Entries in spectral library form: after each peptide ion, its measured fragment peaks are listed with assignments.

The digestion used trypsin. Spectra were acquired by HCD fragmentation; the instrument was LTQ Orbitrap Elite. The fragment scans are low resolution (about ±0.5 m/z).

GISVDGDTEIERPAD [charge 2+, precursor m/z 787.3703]
- 141.12:5
- 143.09:46 a2
- 159.11:50
- 169.06:6
- 171.08:29 b2
- 187.10:19 y2-18
- 240.12:28 b3-18
- 244.17:14
- 258.15:31 b3
- 294.06:6
- 302.18:33 y3
- 307.14:6
- 311.20:10
- 339.26:18 b4-18
- 355.27:7
- 372.22:7
- 403.32:7
- 454.26:17 b5-18
- 458.34:22 y4
- 472.19:6 b5
- 474.21:7
- 476.60:5
- 500.21:7
- 510.77:5
- 554.18:7
- 569.34:9 y5-18
- 571.57:5
- 578.37:6
- 585.09:6
- 587.33:30 y5
- 588.33:7 y5 isotope
- 595.70:5
- 599.97:7
- 601.02:5
- 629.19:8
- 647.39:5
- 650.02:6
- 655.79:6
- 679.11:5
- 700.39:30 y6
- 701.33:10 y6 isotope
- 745.38:5 b8
- 755.72:6
- 769.47:38
- 778.87:10
- 829.49:21 y7
- 830.47:8 y7 isotope
- 916.53:5
- 930.48:42 y8
- 931.43:16 y8 isotope
- 1045.58:14 y9
- 1046.59:7 y9 isotope
- 1084.53:7 y10-18
- 1102.54:72 y10
- 1103.55:27 y10 isotope
- 1199.60:7 y11-18
- 1200.66:5 y11-18 isotope
- 1217.64:100 y11
- 1218.63:48 y11 isotope
- 1272.86:8
- 1316.66:21 y12
- 1317.57:9 y12 isotope
- 1403.72:21 y13
- 1404.74:11 y13 isotope
ID confidence: 0.99

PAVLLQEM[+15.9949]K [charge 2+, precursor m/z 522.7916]
- 120.13:14
- 129.11:19 y1-18
- 141.11:52 a2
- 147.15:15 y1
- 149.00:25
- 150.01:16
- 151.02:16 b2-18
- 167.05:21
- 169.07:100 b2
- 200.20:13
- 202.07:18
- 223.08:22
- 224.02:12
- 224.99:13
- 268.20:65 b3
- 281.09:28
- 282.13:40
- 283.09:44
- 284.11:37
- 285.12:14
- 294.18:19 y2
- 299.02:40
- 300.04:63
- 301.08:67
- 302.06:40
- 303.04:15
- 343.98:11
- 346.91:15
- 348.00:16
- 353.20:16
- 361.03:21
- 362.03:14
- 381.23:25 b4
- 392.91:13
- 405.20:17 y3-18
- 415.03:36
- 415.99:26
- 417.07:29
- 418.08:45
- 419.06:28
- 423.20:17 y3
- 466.11:14
- 478.27:31
- 488.99:14
- 491.03:55
- 494.33:13 b5
- 513.56:12
- 514.34:19
- 551.24:16 y4
- 600.33:13
- 664.43:38 y5
- 665.40:10 y5 isotope
- 675.46:11
- 702.37:11
- 713.50:24
- 777.51:53 y6
- 778.42:22 y6 isotope
- 784.46:10
- 809.65:13
- 812.65:28
- 876.53:51 y7
- 877.42:21 y7 isotope
- 883.54:20
- 947.61:32 y8
ID confidence: 0.99

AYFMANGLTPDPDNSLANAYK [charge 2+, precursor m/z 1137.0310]
- 235.04:31 b2
- 279.08:11
- 310.20:13 y2
- 337.21:15
- 382.18:48 b3
- 496.22:11 b4-17
- 566.28:15 y5 or b5-18
- 567.38:14
- 581.22:10
- 591.27:12
- 651.97:11
- 653.16:11
- 679.32:18 y6
- 681.21:12 b6-17
- 691.89:11
- 704.29:12
- 719.65:11
- 739.12:13
- 752.02:10
- 755.34:17 b7
- 758.76:11
- 761.63:11
- 766.14:28
- 767.50:12
- 770.76:12
- 782.51:14
- 783.37:16
- 788.20:11
- 793.40:13
- 796.47:13
- 806.30:10
- 807.35:11
- 810.50:16
- 811.60:12
- 821.61:14
- 826.61:11
- 838.48:10
- 840.68:11
- 880.45:26 y8
- 881.38:13 y8 isotope
- 885.08:15
- 890.09:14
- 899.68:10
- 907.90:11
- 929.63:10
- 933.60:13
- 952.90:11
- 991.70:10
- 995.56:14 y9
- 1092.57:100 y10
- 1093.59:48 y10 isotope
- 1094.60:14
- 1141.61:11
- 1173.72:10
- 1287.77:13
- 1304.71:96 y12
- 1305.69:95 y12 isotope
- 1306.61:27
- 1405.74:43 y13
- 1406.69:34 y13 isotope
- 1518.83:12 y14
- 1575.80:19 y15
- 1576.83:15 y15 isotope
- 1690.89:12
ID confidence: 0.99

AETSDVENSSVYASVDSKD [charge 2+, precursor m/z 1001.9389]
- 171.10:21
- 173.11:24 a2
- 201.13:60 b2
- 216.16:21
- 235.18:20
- 262.12:34 y2
- 302.10:37 b3
- 304.14:34
- 349.15:43 y3
- 375.14:29
- 403.15:26
- 464.21:71 y4
- 468.10:19
- 486.26:33 b5-18
- 499.42:18
- 504.25:37 b5
- 505.39:26
- 563.27:41 y5
- 568.37:22
- 575.74:18
- 585.10:23
- 599.29:18
- 603.34:25 b6
- 632.36:25 y6-18
- 649.09:21
- 650.33:100 y6
- 651.29:26 y6 isotope
- 662.28:25
- 676.30:25
- 682.82:23
- 691.87:22 y13-18(2+)
- 699.29:18
- 715.52:23
- 721.40:84 y7
- 722.52:22 y7 isotope
- 731.41:17
- 732.44:23 b7
- 733.30:17
- 734.35:22
- 742.50:26
- 750.99:21
- 754.99:23
- 757.92:18
- 763.44:26
- 769.02:18
- 781.12:24
- 789.58:19
- 800.30:19
- 884.47:91 y8
- 885.69:29
- 937.57:44
- 938.59:31
- 983.43:36 y9
- 1070.56:29 y10
- 1157.54:44 y11
- 1271.61:67 y12
- 1272.55:25 y12 isotope
- 1382.68:19 y13-18
- 1400.63:85 y13
- 1401.73:36 y13 isotope
- 1499.74:25 y14
- 1500.76:19 y14 isotope
- 1614.76:23 y15
- 1701.81:23 y16
ID confidence: 0.99

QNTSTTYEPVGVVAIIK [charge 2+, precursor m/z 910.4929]
- 147.15:13 y1
- 185.22:12
- 187.14:20
- 198.11:13
- 225.16:13 b2-18
- 226.10:19 b2-17
- 243.09:38 b2
- 260.20:32 y2
- 326.19:12 b3-18
- 327.16:37 b3-17
- 344.16:26 b3
- 353.20:15
- 359.21:12
- 373.17:13 y3
- 396.14:14
- 413.23:11 b4-18
- 414.20:11
- 440.22:12
- 444.33:34 y4
- 452.28:14
- 497.26:15
- 515.30:13 b5-17
- 523.33:23
- 543.40:26 y5
- 563.41:13
- 580.18:31
- 581.13:13
- 589.88:14
- 597.24:11
- 598.25:27
- 608.29:14
- 630.53:14
- 636.38:25
- 642.26:13
- 652.34:14
- 665.37:11
- 699.49:26 y7
- 700.44:14 y7 isotope
- 715.35:20
- 749.53:17
- 760.96:11
- 778.27:17 b7-18
- 883.67:14
- 892.86:20
- 895.57:100 y9
- 896.63:45 y9 isotope
- 901.65:53 prec-18(2+)
- 907.35:15 b8-18
- 925.51:13 b8
- 956.84:24
- 982.48:17
- 1006.72:13
- 1024.64:36 y10
- 1025.68:18 y10 isotope
- 1187.79:51 y11
- 1188.79:23 y11 isotope
- 1259.43:14
- 1288.78:36 y12
- 1289.86:16 y12 isotope
- 1389.91:20 y13
- 1390.88:11 y13 isotope
- 1476.94:18 y14
- 1477.92:17 y14 isotope
- 1577.97:14 y15
ID confidence: 0.99